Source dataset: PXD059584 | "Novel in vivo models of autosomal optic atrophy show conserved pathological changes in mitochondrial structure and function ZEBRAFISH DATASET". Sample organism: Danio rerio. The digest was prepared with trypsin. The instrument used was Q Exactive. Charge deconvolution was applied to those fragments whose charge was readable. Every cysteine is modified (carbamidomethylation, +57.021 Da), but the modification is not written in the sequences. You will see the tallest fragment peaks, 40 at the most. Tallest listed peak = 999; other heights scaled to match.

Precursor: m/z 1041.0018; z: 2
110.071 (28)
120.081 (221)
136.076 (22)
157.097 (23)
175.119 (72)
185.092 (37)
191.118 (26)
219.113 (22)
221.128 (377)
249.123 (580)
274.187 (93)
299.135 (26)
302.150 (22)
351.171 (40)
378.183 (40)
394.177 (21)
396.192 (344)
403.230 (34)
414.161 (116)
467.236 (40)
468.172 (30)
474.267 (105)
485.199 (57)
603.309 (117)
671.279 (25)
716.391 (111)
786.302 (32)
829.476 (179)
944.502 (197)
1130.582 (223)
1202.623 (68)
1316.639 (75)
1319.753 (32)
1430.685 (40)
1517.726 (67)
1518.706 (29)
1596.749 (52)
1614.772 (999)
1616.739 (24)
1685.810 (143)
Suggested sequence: TFFAPSNDAWDLLEAEVR, 99%
Chemical formula: C95H137N23O30 | Precursor mass error: -0.5 ppm | Explained intensity: 92% | Cleavages seen: 15 of 17 | Protein: Periostin (postnb, A0A0R4IS83) | Taxon: Danio rerio | Observed mass: 2079.989 Da | Cleavage: one end was not made by the enzyme | Residues whose order the peaks leave open: T1-F2, D8-A9
Peak assignments:
110.071 (28) = n/a
120.081 (221) = Imm-F
136.076 (22) = n/a
157.097 (23) = internal PS-28
175.119 (72) = y1
185.092 (37) = internal PS
191.118 (26) = internal FA-28
219.113 (22) = internal FA
221.128 (377) = a2
249.123 (580) = b2
274.187 (93) = y2
299.135 (26) = internal PSN
302.150 (22) = n/a
351.171 (40) = n/a
378.183 (40) = b3-18
394.177 (21) = n/a
396.192 (344) = b3
403.230 (34) = y3
414.161 (116) = internal PSND
467.236 (40) = n/a
468.172 (30) = n/a
474.267 (105) = y4
485.199 (57) = internal PSNDA
603.309 (117) = y5
671.279 (25) = internal PSNDAW
716.391 (111) = y6
786.302 (32) = n/a
829.476 (179) = y7
944.502 (197) = y8
1130.582 (223) = y9
1202.623 (68) = n/a
1316.639 (75) = y11
1319.753 (32) = n/a
1430.685 (40) = y12
1517.726 (67) = y13
1518.706 (29) = n/a
1596.749 (52) = y14-18
1614.772 (999) = y14
1616.739 (24) = n/a
1685.810 (143) = y15